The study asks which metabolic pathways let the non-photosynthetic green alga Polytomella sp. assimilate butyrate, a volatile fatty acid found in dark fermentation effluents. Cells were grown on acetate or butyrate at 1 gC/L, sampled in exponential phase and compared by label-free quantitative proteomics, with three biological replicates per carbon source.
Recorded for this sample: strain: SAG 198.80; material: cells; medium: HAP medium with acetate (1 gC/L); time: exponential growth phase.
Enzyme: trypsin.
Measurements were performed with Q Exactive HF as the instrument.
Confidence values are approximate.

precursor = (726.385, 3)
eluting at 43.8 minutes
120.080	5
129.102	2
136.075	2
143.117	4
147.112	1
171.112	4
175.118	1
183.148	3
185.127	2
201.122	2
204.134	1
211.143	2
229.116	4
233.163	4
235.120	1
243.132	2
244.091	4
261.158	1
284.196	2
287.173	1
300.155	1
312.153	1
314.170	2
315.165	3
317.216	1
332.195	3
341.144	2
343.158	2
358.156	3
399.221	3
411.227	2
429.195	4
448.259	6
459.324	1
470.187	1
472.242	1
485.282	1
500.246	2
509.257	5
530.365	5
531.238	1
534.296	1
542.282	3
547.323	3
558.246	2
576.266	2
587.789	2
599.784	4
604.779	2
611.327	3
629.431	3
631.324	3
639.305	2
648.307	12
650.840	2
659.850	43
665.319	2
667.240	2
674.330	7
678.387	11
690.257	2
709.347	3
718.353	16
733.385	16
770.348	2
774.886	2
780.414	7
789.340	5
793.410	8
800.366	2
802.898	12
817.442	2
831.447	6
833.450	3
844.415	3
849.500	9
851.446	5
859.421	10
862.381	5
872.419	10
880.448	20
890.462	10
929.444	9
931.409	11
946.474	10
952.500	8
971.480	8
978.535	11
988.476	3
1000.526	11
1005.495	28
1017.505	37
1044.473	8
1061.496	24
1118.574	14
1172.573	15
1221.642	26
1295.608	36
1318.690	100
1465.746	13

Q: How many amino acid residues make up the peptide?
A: The peptide is 21 residues long.

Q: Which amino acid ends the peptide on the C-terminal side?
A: Lysine, written K.

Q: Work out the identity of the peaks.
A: y1 +K = 147.112 | y4 +ALK = 459.324 | y5 +A = 530.365 | y6 +V = 629.431 | y12 = 1221.642 | y12^2 = 611.327 | y13 +P = 1318.690 | y13^2 = 659.850 | y14^2 +F = 733.385 | b2 +AV = 171.112 | b3 +L = 284.196 | b4 +D = 399.221 | y1-H2O = 129.102 | y13-H2O^2 = 650.840 | a2 = 143.117 | internal-GGE = 244.091 | internal-LEA = 314.170 | internal-PGGE = 341.144 | internal-DLE = 358.156 | internal-DLEA = 429.195 | internal-PGGEE = 470.187 | imm. F = 120.080 | imm. Y = 136.075

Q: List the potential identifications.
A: AVLDLEAFPGGEEGYVAALKK, probability 99%

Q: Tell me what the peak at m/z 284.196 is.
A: The peak at m/z 284.196 is b3: the first 3 residues (AVL), charge 1+.

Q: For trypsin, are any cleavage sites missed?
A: Yes, 1; the enzyme did not cut after K20.

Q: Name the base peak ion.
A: What appears at m/z 1318.690 is y13, namely the last 13 residues (PGGEEGYVAALKK), charge 1+.

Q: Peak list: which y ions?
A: y1, y4, y5, y6, y12, y13 and y14.